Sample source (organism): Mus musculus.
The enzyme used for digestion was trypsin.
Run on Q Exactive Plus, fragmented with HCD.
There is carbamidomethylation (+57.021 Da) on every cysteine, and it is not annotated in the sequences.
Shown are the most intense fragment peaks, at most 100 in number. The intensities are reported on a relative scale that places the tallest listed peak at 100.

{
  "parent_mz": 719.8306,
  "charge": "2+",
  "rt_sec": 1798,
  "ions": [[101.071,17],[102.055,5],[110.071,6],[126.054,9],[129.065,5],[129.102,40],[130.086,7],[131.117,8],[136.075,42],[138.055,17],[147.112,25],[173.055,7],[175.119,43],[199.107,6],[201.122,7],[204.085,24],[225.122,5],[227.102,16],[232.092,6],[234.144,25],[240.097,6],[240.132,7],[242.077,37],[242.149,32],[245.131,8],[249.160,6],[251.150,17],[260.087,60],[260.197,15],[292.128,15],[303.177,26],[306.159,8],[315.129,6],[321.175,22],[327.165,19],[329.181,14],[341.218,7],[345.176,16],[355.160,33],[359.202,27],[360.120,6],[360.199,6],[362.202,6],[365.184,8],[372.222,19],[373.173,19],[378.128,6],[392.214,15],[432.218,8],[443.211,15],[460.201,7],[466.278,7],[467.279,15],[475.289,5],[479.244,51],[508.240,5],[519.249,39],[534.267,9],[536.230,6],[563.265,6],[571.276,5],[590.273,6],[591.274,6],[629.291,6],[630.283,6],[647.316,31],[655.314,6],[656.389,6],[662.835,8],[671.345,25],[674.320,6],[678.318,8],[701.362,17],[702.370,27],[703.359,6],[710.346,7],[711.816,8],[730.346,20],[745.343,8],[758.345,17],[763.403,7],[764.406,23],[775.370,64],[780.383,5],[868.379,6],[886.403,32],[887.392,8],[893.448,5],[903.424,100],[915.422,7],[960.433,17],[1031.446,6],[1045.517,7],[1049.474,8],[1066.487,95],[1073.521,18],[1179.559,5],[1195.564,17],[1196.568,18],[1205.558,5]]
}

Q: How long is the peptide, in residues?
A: Number of residues: 12.

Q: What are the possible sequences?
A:
  DGSLYQQQSEQR	high

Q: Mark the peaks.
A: 101.071: imm. Q; 102.055: imm. E; 136.075: imm. Y; 173.055: b2; 175.119: y1; 201.122: internal SL; 232.092: a3; 242.077: b3-H2O; 260.087: b3; 292.128: internal YQ; 303.177: y2; 345.176: a4; 355.160: b4-H2O; 373.173: b4; 432.218: y3; 443.211: y7-H2O(2+); 508.240: a5; 519.249: y4; 536.230: b5; 629.291: y5-H2O; 630.283: y5-NH3; 647.316: y5; 758.345: y6-NH3; 775.370: y6; 886.403: y7-NH3; 903.424: y7; 1066.487: y8; 1179.559: y9

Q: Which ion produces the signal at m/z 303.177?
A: That's y2 at m/z 303.177, in other words the last 2 residues (QR), charge 1+.

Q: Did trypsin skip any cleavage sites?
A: It has none.